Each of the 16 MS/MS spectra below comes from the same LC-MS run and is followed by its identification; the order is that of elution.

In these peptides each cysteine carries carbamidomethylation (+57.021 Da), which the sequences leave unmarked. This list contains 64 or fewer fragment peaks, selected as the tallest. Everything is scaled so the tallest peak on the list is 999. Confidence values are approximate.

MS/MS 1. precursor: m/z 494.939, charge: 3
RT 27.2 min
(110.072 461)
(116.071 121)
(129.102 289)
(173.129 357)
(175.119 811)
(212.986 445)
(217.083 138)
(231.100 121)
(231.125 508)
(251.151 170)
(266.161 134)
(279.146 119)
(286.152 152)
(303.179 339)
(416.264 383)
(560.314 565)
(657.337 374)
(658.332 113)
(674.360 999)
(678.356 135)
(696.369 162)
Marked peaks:
y1 +R: 175.119
y2 +Q: 303.179
y3 +L: 416.264
y5 +GS: 560.314
y6 +N: 674.360
b2 +KH: 266.161
b6: 696.369
y2-NH3: 286.152
y6-NH3: 657.337
b6-H2O: 678.356
ES internal: 217.083
TE internal: 231.100
HI internal: 251.151
immonium H: 110.072
What it could be:
1) KHITESINGSLQR (confidence 0.99)
Formula: C62H107N21O21; Calculated mass: 1481.7950 Da; Explained intensity: 72%; Bond coverage: 7 of 12; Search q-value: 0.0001

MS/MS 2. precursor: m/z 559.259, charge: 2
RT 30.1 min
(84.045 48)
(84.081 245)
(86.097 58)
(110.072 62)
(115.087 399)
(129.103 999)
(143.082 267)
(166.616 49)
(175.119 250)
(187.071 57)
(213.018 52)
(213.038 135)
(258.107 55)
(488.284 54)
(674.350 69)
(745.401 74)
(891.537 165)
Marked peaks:
y1 +R: 175.119
y4 +AIE: 488.284
y6 +DA: 674.350
b2 +AA: 143.082
b3 +D: 258.107
a2: 115.087
immonium E-H2O: 84.045
immonium L/I: 86.097
What it could be:
1) AADDADAAIER (confidence 0.99)
Formula: C44H72N14O20; Calculated mass: 1116.5047 Da; Explained intensity: 40%; Bond coverage: 5 of 10; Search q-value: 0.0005

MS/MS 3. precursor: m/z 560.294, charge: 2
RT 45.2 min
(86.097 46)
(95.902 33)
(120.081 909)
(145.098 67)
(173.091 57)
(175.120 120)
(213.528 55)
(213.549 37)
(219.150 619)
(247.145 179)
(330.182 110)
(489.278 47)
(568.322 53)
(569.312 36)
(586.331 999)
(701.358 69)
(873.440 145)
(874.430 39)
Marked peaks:
y1 +R: 175.120
y5: 489.278
y6 +P: 586.331
y7 +D: 701.358
y9 +TA: 873.440
b2 +VF: 247.145
y6-H2O: 568.322
b3-H2O: 330.182
a2: 219.150
TA-CO internal: 145.098
TA internal: 173.091
immonium F: 120.081
What it could be:
1) VFTADPTVGGR (confidence 0.99)
Formula: C49H78N14O16; Calculated mass: 1118.5720 Da; Explained intensity: 93%; Bond coverage: 5 of 10; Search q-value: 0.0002

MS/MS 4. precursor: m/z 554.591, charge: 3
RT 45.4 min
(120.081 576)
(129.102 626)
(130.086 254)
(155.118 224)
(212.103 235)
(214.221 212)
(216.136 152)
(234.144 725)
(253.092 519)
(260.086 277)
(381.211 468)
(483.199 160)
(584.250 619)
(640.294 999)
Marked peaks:
y2 +SK: 234.144
y3 +F: 381.211
y6 +SGD: 640.294
b4: 483.199
b5 +T: 584.250
y1-H2O: 129.102
y1-NH3: 130.086
y2-H2O: 216.136
PN internal: 212.103
HD internal: 253.092
SGD internal: 260.086
immonium F: 120.081
What it could be:
1) VMHDTPNNLSGDFSK (confidence 0.90)
Formula: C70H108N20O25S; Calculated mass: 1660.7515 Da; Explained intensity: 93%; Bond coverage: 5 of 14; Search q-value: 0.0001

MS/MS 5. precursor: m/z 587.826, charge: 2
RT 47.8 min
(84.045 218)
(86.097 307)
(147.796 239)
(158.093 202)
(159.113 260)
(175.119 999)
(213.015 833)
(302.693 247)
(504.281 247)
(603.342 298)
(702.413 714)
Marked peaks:
y1 +R: 175.119
y4 +TLD: 504.281
y5 +V: 603.342
y6 +V: 702.413
y1-NH3: 158.093
a2: 159.113
immonium Q-NH3: 84.045
immonium L/I: 86.097
What it could be:
1) VSTGQVVTLDR (confidence 0.90)
Formula: C49H87N15O18; Calculated mass: 1173.6354 Da; Explained intensity: 71%; Bond coverage: 4 of 10; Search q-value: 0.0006

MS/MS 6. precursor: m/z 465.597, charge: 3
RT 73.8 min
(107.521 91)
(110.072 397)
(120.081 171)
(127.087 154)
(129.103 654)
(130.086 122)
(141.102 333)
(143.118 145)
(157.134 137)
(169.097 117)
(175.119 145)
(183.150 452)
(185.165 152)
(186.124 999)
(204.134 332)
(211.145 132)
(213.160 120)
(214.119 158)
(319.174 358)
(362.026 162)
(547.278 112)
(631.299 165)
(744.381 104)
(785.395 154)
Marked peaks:
y1 +R: 175.119
y3 +GS: 319.174
y5 +LD: 547.278
y7 +TH: 785.395
b2 +NV: 214.119
a2: 186.124
immonium H: 110.072
What it could be:
1) NVVLALTHLDGSR (confidence 0.90)
Formula: C60H103N19O19; Calculated mass: 1393.7678 Da; Explained intensity: 40%; Bond coverage: 5 of 12; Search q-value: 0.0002

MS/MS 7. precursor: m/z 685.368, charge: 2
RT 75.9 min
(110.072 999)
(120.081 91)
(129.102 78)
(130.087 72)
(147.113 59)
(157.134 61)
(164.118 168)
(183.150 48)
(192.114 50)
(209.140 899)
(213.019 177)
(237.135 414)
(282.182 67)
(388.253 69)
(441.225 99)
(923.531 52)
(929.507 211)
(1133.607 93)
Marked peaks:
y1 +K: 147.113
y4 +GAL: 388.253
y9: 929.507
y11 +GF: 1133.607
b2 +HV: 237.135
b4 +GF: 441.225
y1-H2O: 129.102
y1-NH3: 130.087
a2: 209.140
PIA internal: 282.182
immonium H: 110.072
immonium F: 120.081
What it could be:
1) HVGFPIAMEGALK (confidence 0.90)
Formula: C63H100N16O16S; Calculated mass: 1368.7224 Da; Explained intensity: 85%; Bond coverage: 4 of 12; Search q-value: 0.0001

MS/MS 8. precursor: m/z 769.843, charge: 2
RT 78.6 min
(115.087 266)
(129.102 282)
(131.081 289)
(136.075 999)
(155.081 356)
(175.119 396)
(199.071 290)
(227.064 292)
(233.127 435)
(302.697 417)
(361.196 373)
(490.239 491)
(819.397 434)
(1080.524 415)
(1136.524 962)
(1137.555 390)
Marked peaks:
y1 +R: 175.119
y2 +W: 361.196
y3 +E: 490.239
y6 +TLD: 819.397
y9 +GPY: 1136.524
b2-H2O: 227.064
GP internal: 155.081
immonium Y: 136.075
What it could be:
1) EDGTGPYTLDEWR (confidence 0.90)
Formula: C67H95N17O25; Calculated mass: 1537.6685 Da; Explained intensity: 61%; Bond coverage: 5 of 12; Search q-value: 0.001

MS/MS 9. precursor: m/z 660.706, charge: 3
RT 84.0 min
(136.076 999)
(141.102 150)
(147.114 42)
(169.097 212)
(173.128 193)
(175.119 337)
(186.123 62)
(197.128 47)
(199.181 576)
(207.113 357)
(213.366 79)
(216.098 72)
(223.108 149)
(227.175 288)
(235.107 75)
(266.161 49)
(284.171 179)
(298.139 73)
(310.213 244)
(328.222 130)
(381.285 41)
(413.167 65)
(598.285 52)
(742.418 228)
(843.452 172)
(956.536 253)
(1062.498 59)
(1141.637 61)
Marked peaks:
y1 +R: 175.119
y6: 742.418
y7 +T: 843.452
y8 +L: 956.536
y10 +GK: 1141.637
b2 +LL: 227.175
b3 +T: 328.222
b3-H2O: 310.213
a2: 199.181
PA-CO internal: 141.102
PA internal: 169.097
GK internal: 186.123
VP internal: 197.128
PAE internal: 298.139
PAED internal: 413.167
PAEDGK internal: 598.285
What it could be:
1) LLTVPAEDGKLTPELIDR (confidence 0.90)
Formula: C88H150N22O29; Calculated mass: 1979.0939 Da; Explained intensity: 56%; Bond coverage: 7 of 17; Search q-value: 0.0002

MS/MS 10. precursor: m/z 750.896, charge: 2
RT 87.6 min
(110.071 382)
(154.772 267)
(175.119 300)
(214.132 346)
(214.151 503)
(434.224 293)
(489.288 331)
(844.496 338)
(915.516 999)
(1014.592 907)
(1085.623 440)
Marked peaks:
y1 +R: 175.119
y8: 844.496
y9 +A: 915.516
y10 +V: 1014.592
y11 +A: 1085.623
What it could be:
1) TGPCAVALLEAGVSR (confidence 0.90)
Formula: C63H109N19O21S; Calculated mass: 1499.7766 Da; Explained intensity: 58%; Bond coverage: 5 of 14; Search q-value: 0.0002

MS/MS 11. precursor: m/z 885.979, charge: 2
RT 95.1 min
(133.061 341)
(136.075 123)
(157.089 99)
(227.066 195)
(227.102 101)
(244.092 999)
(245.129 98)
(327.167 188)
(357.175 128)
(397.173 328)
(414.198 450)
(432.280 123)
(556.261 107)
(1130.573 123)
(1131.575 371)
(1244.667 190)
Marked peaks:
y4: 432.280
y11: 1131.575
y12 +I: 1244.667
b2 +DQ: 244.092
b3 +L: 357.175
b4 +G: 414.198
b2-NH3: 227.066
b4-NH3: 397.173
PE internal: 227.102
PEVET internal: 556.261
What it could be:
1) DQLGIISSAPEVETLAK (confidence 0.90)
Formula: C77H131N19O28; Calculated mass: 1769.9411 Da; Explained intensity: 75%; Bond coverage: 6 of 16; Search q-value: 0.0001

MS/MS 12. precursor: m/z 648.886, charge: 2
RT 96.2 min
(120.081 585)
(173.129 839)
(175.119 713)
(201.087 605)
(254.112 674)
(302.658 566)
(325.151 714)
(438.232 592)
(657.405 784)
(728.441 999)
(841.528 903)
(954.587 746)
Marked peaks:
y1 +R: 175.119
y6: 657.405
y7 +A: 728.441
y8 +L: 841.528
b2 +EA: 201.087
b3-H2O: 254.112
b4-H2O: 325.151
b5-H2O: 438.232
What it could be:
1) EAAALLAGLQLAR (confidence 0.90)
Formula: C57H101N17O17; Calculated mass: 1295.7561 Da; Explained intensity: 69%; Bond coverage: 5 of 12; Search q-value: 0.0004

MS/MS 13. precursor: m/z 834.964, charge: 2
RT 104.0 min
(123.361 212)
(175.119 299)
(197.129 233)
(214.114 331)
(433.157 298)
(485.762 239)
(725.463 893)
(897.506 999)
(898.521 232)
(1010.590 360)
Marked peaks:
y1 +R: 175.119
y7: 725.463
y9 +GD: 897.506
y10 +L: 1010.590
b4: 433.157
What it could be:
1) SSEEIILGDLPAGIVR (confidence 0.90)
Formula: C73H125N19O25; Calculated mass: 1667.9094 Da; Explained intensity: 70%; Bond coverage: 5 of 15; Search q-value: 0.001

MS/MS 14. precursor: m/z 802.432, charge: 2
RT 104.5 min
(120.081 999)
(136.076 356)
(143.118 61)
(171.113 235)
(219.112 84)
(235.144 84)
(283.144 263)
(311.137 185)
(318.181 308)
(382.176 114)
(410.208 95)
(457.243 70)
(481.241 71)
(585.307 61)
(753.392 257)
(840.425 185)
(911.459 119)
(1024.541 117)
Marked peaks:
y3 +YFK: 457.243
y5 +GA: 585.307
y7 +PA: 753.392
y8 +S: 840.425
y9 +A: 911.459
y10 +I: 1024.541
b2 +VA: 171.113
b3 +F: 318.181
b4 +Y: 481.241
a2: 143.118
AF internal: 219.112
FY-CO internal: 283.144
FY internal: 311.137
AFY internal: 382.176
FYV internal: 410.208
immonium F: 120.081
immonium Y: 136.076
What it could be:
1) VAFYVIASPAGAYFK (confidence 0.99)
Formula: C80H114N16O19; Calculated mass: 1602.8446 Da; Explained intensity: 98%; Bond coverage: 9 of 14; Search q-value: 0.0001

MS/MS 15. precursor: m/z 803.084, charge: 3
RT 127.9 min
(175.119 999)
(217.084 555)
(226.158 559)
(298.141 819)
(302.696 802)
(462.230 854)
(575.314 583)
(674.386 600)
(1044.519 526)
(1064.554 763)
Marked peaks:
y1 +R: 175.119
y4 +GTE: 462.230
y5 +L: 575.314
y6 +V: 674.386
b2 +DT: 217.084
b10: 1044.519
b3-H2O: 298.141
What it could be:
1) DTVAEEATKVVEAGGLYVLGTER (confidence 0.90)
Formula: C104H171N27O38; Calculated mass: 2406.2278 Da; Explained intensity: 70%; Bond coverage: 6 of 22; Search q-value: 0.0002

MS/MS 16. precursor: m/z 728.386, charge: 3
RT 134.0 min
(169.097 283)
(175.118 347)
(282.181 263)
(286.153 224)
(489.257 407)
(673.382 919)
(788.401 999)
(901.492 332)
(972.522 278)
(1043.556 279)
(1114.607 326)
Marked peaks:
y1 +R: 175.118
y3 +WQ: 489.257
y5 +AL: 673.382
y6 +D: 788.401
y7 +L: 901.492
y8 +A: 972.522
y9 +A: 1043.556
y10 +A: 1114.607
y2-NH3: 286.153
b2-H2O: 169.097
PAL internal: 282.181
What it could be:
1) VSDPALATGGTVAAALDALWQR (confidence 0.90)
Formula: C96H155N27O31; Calculated mass: 2182.1382 Da; Explained intensity: 100%; Bond coverage: 8 of 21; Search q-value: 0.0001

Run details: Organism(s): Microbacterium sp. LEw-1055. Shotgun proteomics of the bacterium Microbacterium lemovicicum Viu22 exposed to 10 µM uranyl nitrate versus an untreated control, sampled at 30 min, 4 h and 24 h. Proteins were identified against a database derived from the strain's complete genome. Proteins separated by SDS-PAGE, bands sliced and digested with trypsin; peptides analysed by nanoLC-MS/MS on a Q Exactive HF with a 180-min gradient. The peptides come from proteins digested with trypsin. Data acquired on Q Exactive HF.